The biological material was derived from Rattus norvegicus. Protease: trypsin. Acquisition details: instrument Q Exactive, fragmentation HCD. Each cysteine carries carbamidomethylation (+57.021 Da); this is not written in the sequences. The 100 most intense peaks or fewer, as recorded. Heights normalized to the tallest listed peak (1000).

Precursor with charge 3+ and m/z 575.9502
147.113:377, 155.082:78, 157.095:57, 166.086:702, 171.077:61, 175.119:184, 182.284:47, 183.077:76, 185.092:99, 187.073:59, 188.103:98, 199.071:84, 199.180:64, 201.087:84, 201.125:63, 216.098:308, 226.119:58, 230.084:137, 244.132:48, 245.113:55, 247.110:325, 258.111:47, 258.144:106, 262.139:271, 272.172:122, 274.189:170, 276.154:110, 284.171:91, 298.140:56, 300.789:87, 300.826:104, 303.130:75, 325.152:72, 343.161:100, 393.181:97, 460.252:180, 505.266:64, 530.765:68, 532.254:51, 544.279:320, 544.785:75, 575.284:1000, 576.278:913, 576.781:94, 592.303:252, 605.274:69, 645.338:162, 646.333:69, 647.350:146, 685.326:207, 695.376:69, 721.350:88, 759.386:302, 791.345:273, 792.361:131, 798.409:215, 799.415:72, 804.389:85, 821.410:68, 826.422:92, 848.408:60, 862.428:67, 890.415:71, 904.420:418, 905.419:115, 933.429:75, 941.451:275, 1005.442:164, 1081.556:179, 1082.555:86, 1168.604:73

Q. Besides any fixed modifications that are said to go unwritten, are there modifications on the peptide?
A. No, none to report.

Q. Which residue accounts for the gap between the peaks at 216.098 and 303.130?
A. The distance between the peaks is 87.032, which fits the residue mass of serine (S), 87.032.

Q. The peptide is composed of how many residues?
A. Residue count: 17.

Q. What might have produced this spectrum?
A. {"TNSPSASPSVLSNAEHK": "99%"}

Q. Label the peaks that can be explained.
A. 147.11 -> y1; 188.10 -> a2; 199.07 -> b2-NH3; 216.10 -> b2; 284.17 -> y2; 303.13 -> b3; 343.16 -> int. SPSA; 685.33 -> y6; 798.41 -> y7; 799.42 -> y7+i; 804.39 -> y16-NH3(2+); 1081.56 -> y10; 1082.56 -> y10+i; 1168.60 -> y11
Likely also present: M(ox)RDILNMDK [z=2] - 262.14 -> y2; 393.18 -> y3; 532.25 -> b4; 645.34 -> b5; 759.39 -> b6; 890.42 -> b7; 1005.44 -> b8